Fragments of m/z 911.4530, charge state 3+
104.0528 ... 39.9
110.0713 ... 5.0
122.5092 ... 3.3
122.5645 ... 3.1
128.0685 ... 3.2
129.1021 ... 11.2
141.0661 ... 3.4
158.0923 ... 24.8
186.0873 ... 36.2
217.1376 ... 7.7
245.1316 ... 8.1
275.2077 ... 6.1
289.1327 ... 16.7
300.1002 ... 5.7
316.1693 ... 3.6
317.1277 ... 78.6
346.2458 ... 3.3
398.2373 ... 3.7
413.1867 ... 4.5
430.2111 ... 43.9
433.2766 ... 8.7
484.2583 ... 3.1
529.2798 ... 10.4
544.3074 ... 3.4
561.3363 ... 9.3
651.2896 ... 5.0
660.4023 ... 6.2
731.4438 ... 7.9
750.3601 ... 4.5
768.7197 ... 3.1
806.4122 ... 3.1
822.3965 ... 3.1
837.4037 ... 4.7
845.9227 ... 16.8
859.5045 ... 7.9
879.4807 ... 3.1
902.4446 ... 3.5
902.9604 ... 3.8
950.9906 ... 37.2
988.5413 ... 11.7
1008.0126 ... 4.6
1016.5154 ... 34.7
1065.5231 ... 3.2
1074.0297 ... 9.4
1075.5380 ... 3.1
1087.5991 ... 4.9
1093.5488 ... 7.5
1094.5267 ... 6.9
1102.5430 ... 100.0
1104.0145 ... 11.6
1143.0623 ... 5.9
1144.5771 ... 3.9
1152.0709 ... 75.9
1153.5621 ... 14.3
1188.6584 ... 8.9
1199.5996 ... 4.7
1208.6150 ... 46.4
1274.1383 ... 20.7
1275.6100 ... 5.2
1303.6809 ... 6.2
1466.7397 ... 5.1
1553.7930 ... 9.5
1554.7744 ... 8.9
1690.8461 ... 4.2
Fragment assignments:
275.2077: y2 +KK
346.2458: y3 +A
433.2766: y4 +S
561.3363: y5 +Q
660.4023: y6 +V
731.4438: y7 +A
859.5045: y8 +Q
988.5413: y9 +E
1087.5991: y10 +V
544.3074: y10++
1188.6584: y11 +T
1303.6809: y12 +D
1466.7397: y13 +Y
1553.7930: y14 +S
1690.8461: y15 +H
845.9227: y15++
950.9906: y17++ +PI
1016.5154: y18++ +M
1074.0297: y19++ +D
1102.5430: y20++ +G
1152.0709: y21++ +V
1208.6150: y22++ +L
1274.1383: y23++ +M
186.0873: b2 +NA
317.1277: b3 +M
430.2111: b4 +L
529.2798: b5 +V
129.1021: y1-H2O
837.4037: y15-NH3++
1008.0126: y18-NH3++
1065.5231: y19-NH3++
1093.5488: y20-H2O++
1143.0623: y21-H2O++
1199.5996: y22-H2O++
300.1002: b3-NH3
413.1867: b4-NH3
158.0923: a2
289.1327: a3
217.1376: ML-CO internal
245.1316: ML internal
316.1693: AML internal
104.0528: Imm-M
110.0713: Imm-H
Possible identities:
#1 NAMLVGDMPIHSYDTVEQAVQSAKK - confident, 99%
Mods: none; Molecular formula: C117H190N32O39S2; Monoisotopic mass: 2731.3309 Da; Precursor mass error: +2.3 ppm; Share of listed intensity explained: 88%; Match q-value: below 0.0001; Protein: 3-methyl-2-oxobutanoate hydroxymethyltransferase (panB, B2UME9); Protein positions: 79-103; Taxon: Akkermansia muciniphila; Observed mass: 2731.337 Da; Residues whose order the peaks leave open: N1-A2, P9-I10

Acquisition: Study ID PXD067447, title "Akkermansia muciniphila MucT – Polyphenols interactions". Organism of origin: Akkermansia muciniphila ATCC BAA-835. Sample conditions: strain: MucT (ATCC BAA-835); material: cells; medium: basal medium; treatment: vehicle control; time: 12 h. Protein digestion was performed with trypsin. Spectra were recorded on Orbitrap Exploris 480 using HCD fragmentation.